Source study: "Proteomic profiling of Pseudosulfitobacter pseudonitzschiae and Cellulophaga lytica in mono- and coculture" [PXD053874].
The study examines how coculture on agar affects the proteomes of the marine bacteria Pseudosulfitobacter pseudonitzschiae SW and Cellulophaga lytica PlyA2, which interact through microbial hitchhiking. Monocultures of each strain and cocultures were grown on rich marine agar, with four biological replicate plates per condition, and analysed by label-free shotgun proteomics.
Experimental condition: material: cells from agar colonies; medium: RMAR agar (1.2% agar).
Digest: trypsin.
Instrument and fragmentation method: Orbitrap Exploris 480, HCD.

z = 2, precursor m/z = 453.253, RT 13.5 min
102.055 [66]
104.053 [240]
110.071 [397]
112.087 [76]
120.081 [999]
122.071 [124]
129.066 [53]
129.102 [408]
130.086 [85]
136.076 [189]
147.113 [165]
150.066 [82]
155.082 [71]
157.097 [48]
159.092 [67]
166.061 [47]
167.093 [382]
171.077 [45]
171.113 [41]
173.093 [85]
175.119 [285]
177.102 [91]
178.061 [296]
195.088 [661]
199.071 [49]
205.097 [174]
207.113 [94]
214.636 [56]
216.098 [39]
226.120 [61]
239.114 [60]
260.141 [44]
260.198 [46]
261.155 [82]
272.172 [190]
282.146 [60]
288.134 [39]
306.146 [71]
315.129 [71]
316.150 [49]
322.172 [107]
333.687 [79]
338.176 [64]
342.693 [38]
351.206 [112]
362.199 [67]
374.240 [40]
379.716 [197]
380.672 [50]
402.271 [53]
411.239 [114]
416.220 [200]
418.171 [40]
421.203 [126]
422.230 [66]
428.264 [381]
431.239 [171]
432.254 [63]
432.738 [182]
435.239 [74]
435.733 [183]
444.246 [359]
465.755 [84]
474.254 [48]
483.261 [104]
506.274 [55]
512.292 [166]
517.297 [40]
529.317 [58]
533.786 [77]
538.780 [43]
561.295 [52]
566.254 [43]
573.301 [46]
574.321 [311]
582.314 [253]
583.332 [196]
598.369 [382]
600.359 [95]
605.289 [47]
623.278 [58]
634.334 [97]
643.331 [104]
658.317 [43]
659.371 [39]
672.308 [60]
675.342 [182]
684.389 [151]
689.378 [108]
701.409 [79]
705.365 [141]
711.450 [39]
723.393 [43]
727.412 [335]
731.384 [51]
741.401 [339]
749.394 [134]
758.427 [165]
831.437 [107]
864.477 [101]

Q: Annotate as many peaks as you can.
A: imm. R-NH3 = 112.09; imm. F = 120.08; y1 = 175.12; a2 = 177.10; b2 = 205.10; y2 = 272.17; b3-H2O = 288.13; b3 = 306.15; y6-NH3^2+ = 342.69; y6^2+ = 351.21; y7^2+ = 379.72; prec-H2O^2+ = 444.25; y4-NH3 = 512.29; y4 = 529.32; y5-NH3 = 583.33; y5 = 600.36; b6 = 634.33; y6 = 701.41; b7 = 731.38; y7-NH3 = 741.40; y7 = 758.43

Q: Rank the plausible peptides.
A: {"FGTATRPR": "99%"}

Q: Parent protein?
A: Large ribosomal subunit protein uL18 (rplR, F0RF08, Cellulophaga lytica), residues 21 to 28.

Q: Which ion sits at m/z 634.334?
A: Ion b6 is the peak at m/z 634.334: the first 6 residues (FGTATR), charge 1+.